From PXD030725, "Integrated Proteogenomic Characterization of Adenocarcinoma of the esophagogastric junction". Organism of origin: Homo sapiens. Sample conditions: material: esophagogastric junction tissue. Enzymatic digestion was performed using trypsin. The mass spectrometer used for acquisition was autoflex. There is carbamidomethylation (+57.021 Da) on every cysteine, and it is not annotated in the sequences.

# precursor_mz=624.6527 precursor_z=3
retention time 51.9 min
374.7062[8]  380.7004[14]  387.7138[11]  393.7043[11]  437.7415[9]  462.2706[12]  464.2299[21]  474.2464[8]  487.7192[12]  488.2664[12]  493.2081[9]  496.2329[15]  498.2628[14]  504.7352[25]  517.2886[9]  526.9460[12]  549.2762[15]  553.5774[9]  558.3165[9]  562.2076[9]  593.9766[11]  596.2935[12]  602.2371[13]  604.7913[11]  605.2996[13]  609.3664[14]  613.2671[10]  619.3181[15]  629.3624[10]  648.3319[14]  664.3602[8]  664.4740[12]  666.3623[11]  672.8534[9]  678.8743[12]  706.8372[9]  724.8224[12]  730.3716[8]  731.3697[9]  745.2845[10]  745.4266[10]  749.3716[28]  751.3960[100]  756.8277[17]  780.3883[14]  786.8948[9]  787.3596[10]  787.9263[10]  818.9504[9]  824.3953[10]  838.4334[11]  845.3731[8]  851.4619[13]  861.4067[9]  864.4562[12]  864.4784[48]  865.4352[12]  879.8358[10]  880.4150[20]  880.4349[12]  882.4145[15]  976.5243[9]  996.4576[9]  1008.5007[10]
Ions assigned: 517.29 (y4+) | 664.36 (y5+ +F) | 751.40 (y6+ +S) | 864.48 (y7+ +I) | 648.33 (b5+) | 749.37 (b6+ +T) | 880.42 (b7+ +M) | 1008.50 (b8+ +Q) | 504.74 (b8++) | 604.79 (b10++ +IS) | 488.27 (y8-NH3++) | 731.37 (b6-H2O+) | 496.23 (b8-NH3++) | 596.29 (b10-NH3++)
Rank 1: KKEDFTMQISFLQEK 99%
Mods: none
Formula: C84H134N20O26S
Theoretical neutral mass: 1870.9499 Da
Matched intensity: 36%
Cleavages seen: 7 of 14
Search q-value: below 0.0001
Protein match: A-kinase anchor protein 9 (AKAP9, Q99996)
Residues: 290-304
Organism: Homo sapiens
Order not fixed by the main ion series: K1-F5, L12-K15